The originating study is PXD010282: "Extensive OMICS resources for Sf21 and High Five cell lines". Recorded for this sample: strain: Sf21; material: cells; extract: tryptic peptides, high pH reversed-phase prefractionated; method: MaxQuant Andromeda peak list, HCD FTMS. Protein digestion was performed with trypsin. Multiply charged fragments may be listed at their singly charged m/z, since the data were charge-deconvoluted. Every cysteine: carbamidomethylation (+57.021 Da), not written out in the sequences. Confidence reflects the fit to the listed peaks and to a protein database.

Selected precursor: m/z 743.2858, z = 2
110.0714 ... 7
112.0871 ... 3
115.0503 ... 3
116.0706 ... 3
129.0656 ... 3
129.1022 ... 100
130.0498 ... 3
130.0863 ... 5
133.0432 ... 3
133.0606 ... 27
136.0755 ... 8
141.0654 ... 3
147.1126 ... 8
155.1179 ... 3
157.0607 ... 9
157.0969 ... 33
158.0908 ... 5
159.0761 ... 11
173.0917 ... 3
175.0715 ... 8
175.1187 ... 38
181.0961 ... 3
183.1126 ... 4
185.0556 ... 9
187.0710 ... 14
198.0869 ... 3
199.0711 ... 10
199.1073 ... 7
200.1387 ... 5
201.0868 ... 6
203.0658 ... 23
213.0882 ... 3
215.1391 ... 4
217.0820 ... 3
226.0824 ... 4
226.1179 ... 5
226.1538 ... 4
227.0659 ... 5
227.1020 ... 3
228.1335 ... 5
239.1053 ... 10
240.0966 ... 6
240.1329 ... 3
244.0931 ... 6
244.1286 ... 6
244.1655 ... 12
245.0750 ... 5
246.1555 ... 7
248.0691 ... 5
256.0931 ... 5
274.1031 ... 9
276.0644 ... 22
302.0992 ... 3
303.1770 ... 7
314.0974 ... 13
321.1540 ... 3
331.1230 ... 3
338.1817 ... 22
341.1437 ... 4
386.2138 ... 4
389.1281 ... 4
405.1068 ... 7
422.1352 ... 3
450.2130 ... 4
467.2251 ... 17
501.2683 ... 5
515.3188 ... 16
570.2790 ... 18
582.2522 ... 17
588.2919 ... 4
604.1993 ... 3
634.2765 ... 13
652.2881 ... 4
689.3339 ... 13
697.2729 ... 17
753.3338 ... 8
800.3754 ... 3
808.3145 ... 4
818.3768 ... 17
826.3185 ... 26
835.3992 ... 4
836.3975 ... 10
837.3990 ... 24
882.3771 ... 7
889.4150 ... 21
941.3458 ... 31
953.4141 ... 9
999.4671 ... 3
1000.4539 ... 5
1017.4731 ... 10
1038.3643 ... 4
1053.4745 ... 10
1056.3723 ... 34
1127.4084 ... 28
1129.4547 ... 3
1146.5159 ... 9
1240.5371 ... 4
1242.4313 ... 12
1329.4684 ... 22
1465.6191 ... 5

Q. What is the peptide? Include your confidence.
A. GVSDADDEDDEYR (confident)

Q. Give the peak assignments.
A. {"175.1187": "y1", "338.1817": "y2", "467.2251": "y3", "582.2522": "y4", "697.2729": "y5", "826.3185": "y6", "941.3458": "y7", "1056.3723": "y8", "1127.4084": "y9", "1242.4313": "y10", "1329.4684": "y11", "157.0969": "b2", "244.1286": "b3", "158.0908": "y1-NH3", "321.1540": "y2-NH3", "808.3145": "y6-H2O", "1038.3643": "y8-H2O", "226.1179": "b3-H2O", "341.1437": "b4-H2O", "129.1022": "a2", "159.0761": "internal-DA-CO", "175.0715": "internal-SD-CO", "185.0556": "internal-SD-H2O", "187.0710": "internal-DA", "203.0658": "internal-SD", "217.0820": "internal-DE-CO", "227.0659": "internal-DE-H2O", "245.0750": "internal-DE", "256.0931": "internal-SDA-H2O", "274.1031": "internal-SDA", "302.0992": "internal-DAD", "389.1281": "internal-SDAD", "112.0871": "imm R-NH3", "136.0755": "imm Y"}

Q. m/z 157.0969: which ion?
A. It is b2 at m/z 157.0969: the first 2 residues (GV), charge 1+.